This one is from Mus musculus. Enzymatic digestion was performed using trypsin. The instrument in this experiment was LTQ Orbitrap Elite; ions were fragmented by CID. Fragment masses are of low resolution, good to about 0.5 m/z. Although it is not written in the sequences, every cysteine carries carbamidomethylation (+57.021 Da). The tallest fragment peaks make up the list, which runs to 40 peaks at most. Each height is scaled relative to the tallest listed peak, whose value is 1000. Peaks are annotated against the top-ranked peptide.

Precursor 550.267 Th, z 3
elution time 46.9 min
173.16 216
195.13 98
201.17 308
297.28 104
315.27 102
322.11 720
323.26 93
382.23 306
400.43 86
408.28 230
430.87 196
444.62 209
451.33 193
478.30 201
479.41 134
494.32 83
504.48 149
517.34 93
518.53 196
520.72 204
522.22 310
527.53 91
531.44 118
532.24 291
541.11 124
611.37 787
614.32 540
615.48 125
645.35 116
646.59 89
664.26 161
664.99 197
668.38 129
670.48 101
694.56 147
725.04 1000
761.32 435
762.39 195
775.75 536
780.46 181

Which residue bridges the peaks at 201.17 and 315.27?
The residue matching the gap of 114.10 is asparagine (N), residue mass 114.04.

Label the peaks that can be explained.
y2 (322.11), y3 (451.33), y4 (614.32), y5 (761.32), y7^2 (478.30), y9^2 (611.37), y11^2 (725.04), y12^2 (775.75), b2 (201.17), b3 (315.27), b6 (694.56), b8^2 (444.62), b9^2 (518.53), b11^2 (664.26), a2 (173.16), b3-H2O or b8^3 (297.28), b10^3 or a4 (400.43), y4 iso1 (615.48), y5 iso1 (762.39)

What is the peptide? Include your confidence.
{"VTNLHEGHFYEFR": 0.99}